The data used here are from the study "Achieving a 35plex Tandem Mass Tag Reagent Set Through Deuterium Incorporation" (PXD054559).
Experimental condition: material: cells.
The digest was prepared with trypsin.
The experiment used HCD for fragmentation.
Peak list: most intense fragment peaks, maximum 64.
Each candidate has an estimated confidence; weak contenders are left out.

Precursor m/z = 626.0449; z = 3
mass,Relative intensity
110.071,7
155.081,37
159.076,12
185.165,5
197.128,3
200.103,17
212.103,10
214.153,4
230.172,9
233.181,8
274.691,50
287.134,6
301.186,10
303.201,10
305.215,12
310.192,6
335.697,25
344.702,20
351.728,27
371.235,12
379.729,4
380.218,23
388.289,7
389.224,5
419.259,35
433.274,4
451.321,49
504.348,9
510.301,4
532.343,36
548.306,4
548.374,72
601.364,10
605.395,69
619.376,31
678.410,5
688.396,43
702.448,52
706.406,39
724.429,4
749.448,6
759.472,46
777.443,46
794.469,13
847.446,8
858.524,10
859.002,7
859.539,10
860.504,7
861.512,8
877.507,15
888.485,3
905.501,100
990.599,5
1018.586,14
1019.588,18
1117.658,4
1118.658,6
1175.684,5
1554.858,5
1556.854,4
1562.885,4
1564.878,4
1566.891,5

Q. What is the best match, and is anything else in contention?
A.
1. (tmtpro)-NISSAQIVGPGPK(tmtpro), probability 99%

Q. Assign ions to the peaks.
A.
905.501 → b6
548.374 → y2
605.395 → y3
702.448 → y4
274.691 → y2^2
451.321 → y1
759.472 → y5
777.443 → b5
688.396 → b4-H2O
706.406 → b4
155.081 → internal GP
532.343 → b2
419.259 → b1
619.376 → b3
351.728 → y4^2
1019.588 → b7 iso1
200.103 → internal AQ
877.507 → a6
1018.586 → b7
159.076 → internal SA
305.215 → cleaved tag
303.201 → y3^2
601.364 → b3-H2O
212.103 → internal GPG
504.348 → a2
287.134 → internal SAQ
749.448 → a5
678.410 → a4
990.599 → a7
1117.658 → b8
888.485 → b6-NH3

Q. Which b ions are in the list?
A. b1, b2, b3, b4, b5, b6, b7 and b8.

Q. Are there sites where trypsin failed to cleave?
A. No missed sites.

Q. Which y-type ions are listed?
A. y1, y2, y3, y4 and y5.